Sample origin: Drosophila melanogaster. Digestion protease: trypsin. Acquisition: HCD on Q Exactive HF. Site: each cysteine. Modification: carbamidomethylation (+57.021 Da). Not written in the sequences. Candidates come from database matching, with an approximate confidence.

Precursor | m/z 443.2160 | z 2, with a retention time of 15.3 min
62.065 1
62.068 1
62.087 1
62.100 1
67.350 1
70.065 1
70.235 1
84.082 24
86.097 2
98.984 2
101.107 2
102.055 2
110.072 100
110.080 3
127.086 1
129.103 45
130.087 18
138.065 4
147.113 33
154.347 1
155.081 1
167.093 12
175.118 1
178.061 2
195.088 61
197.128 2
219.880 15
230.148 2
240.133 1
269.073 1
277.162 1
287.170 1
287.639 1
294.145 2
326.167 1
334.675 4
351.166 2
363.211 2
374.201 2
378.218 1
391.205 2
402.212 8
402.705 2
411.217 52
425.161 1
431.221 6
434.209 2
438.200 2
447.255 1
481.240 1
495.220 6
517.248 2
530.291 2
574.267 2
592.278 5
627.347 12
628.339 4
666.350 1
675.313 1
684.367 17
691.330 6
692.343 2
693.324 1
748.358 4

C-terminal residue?
Lysine, symbol K.

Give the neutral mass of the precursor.
Computed: 884.417 Da. Method: (m/z − 1.00728) × 2.

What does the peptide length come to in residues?
9 amino acid residues.

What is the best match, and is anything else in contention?
#1 HGPVGSGM[Oxidation]K - 99%

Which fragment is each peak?
immonium P 70.065
immonium K 101.107
immonium H 110.072
int. GP-CO 127.086
y1-H2O 129.103
y1-NH3 130.087
y1 147.113
int. GP 155.081
a2 167.093
b2 195.088
int. PV 197.128
y2-CH4SO 230.148
y3-CH4SO 287.170
b7-H2O 2+ 287.639
y2 294.145
y3 351.166
a4 363.211
y4-CH4SO 374.201
b4 391.205
y5-CH4SO 431.221
precursor-H2O 2+ 434.209
y4 438.200
y5 495.220
b6-H2O 517.248
y6-CH4SO 530.291
b7-H2O 574.267
b7 592.278
b8-CH4SO 675.313
y8 748.358

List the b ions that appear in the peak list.
b2, b4 and b7.

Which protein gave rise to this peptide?
NADH dehydrogenase [ubiquinone] 1 beta subcomplex subunit 10 (ND-PDSW, Q9VQR2), residues 146 to 154.